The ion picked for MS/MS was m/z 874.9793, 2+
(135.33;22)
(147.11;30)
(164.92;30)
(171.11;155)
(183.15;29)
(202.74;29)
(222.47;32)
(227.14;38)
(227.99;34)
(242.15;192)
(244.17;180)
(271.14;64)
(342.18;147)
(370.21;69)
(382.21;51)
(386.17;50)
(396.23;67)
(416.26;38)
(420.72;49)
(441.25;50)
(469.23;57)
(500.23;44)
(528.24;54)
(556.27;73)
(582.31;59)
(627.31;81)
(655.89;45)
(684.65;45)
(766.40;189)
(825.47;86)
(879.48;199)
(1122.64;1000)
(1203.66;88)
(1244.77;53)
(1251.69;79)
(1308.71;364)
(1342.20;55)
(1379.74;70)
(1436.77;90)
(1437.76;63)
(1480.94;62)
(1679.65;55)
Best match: VAAAGAGEPLSPEELLPK
Est. probability: 0.99
PTMs: none | Precursor mass error: +4.8 ppm | Matched intensity: 61% | From protein: Mitochondrial import receptor subunit TOM22 homolog (Tomm22, Q9CPQ3) | Position in protein: 5-22 | Species: Mus musculus
Fragment matches:
147.11: y1
171.11: b2
227.14: y2-NH3
242.15: b3
244.17: y2
271.14: int AAAG
370.21: b5
441.25: b6
469.23: int PEEL
627.31: b8
825.47: y7
1122.64: y10
1251.69: y11
1308.71: y12
1379.74: y13
1436.77: y14

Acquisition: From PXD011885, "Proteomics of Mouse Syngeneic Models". Origin (species): Mus musculus. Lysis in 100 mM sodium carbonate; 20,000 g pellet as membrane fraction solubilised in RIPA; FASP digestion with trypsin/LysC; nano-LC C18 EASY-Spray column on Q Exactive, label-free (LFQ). The sample: strain: F9; tumor type: teratocarcinoma; extract: membrane-enriched fraction. The protein sample was treated with trypsin for digestion. Mass spectrometer Q Exactive, fragmentation HCD.